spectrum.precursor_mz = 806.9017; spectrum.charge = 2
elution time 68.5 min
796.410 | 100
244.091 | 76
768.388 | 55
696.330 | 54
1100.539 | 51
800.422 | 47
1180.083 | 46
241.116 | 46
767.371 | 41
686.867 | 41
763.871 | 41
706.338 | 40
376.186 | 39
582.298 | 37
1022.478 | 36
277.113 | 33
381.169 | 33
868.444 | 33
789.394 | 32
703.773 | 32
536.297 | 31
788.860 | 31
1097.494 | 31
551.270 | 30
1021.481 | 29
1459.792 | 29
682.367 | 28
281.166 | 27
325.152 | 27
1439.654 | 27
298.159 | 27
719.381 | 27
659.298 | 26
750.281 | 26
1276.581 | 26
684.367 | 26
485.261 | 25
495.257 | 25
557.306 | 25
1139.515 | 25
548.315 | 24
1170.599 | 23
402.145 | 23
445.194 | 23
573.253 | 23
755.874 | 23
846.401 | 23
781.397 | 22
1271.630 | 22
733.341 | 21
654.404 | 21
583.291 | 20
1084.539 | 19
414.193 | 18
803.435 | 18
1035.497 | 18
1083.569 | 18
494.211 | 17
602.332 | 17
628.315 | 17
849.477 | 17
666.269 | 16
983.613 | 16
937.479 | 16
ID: EGLNVYAVADGYVSR, probability 90%
Explained intensity: 12%
Bonds covered: 5 of 14
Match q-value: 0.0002
Protein: Peptidase family M23 (SAMN05444388_103100, A0A1M5KK64)
Location: 68-82
Organism: Flavobacterium johnsoniae
Fragment matches: 414.19 b4, 495.26 b5-H2O, 659.30 b6-NH3, 696.33 y6, 767.37 y7, 937.48 y9, 1100.54 y10

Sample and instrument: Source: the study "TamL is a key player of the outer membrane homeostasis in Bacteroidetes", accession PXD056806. Origin (species): Flavobacterium johnsoniae. Sample details: medium: CYE medium. The digest was prepared with trypsin. What were the spectra measured on? timsTOF Pro.